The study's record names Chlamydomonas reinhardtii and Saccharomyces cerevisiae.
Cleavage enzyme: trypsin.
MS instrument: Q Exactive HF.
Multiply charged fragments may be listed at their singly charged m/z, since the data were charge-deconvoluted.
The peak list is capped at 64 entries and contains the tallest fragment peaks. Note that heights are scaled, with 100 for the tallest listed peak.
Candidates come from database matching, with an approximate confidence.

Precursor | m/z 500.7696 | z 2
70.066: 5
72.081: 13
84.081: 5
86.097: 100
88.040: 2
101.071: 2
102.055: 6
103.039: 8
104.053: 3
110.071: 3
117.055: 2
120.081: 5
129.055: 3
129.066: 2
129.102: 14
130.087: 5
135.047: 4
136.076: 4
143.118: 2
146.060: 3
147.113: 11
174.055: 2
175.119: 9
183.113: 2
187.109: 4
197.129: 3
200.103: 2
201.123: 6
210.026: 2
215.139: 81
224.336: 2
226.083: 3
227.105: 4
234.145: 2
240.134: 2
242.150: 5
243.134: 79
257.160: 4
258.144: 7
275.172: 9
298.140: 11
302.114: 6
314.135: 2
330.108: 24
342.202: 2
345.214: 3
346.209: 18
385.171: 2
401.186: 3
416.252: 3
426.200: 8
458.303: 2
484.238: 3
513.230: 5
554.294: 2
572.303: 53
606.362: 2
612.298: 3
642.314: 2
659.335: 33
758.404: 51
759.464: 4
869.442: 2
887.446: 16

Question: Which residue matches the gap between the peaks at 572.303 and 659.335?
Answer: Taking the difference yields 87.032, in agreement with serine (S), residue mass 87.032.

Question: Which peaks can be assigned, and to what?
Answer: 147.113 -> y1 | 275.172 -> y2 | 346.209 -> y3 | 572.303 -> y5 | 659.335 -> y6 | 758.404 -> y7 | 887.446 -> y8 | 243.134 -> b2 | 342.202 -> b3 | 129.102 -> y1-H2O | 130.087 -> y1-NH3 | 257.160 -> y2-H2O | 258.144 -> y2-NH3 | 554.294 -> y5-H2O | 642.314 -> y6-NH3 | 869.442 -> y8-H2O | 215.139 -> a2 | 187.109 -> int VS | 200.103 -> int AQ | 227.105 -> int PE | 298.140 -> int PEA | 314.135 -> int SPE | 385.171 -> int SPEA | 426.200 -> int PEAQ | 70.066 -> imm P | 72.081 -> imm V | 84.081 -> imm K-NH3 | 86.097 -> imm L/I | 101.071 -> imm Q | 102.055 -> imm E

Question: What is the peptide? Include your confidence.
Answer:
1. IEVSPEAQK | 0.99

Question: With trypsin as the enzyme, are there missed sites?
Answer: The peptide contains none.

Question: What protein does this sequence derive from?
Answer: C-1-tetrahydrofolate synthase, mitochondrial (MIS1, P09440, Saccharomyces cerevisiae), residues 880 to 888.

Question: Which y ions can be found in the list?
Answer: y1, y2, y3, y5, y6, y7 and y8.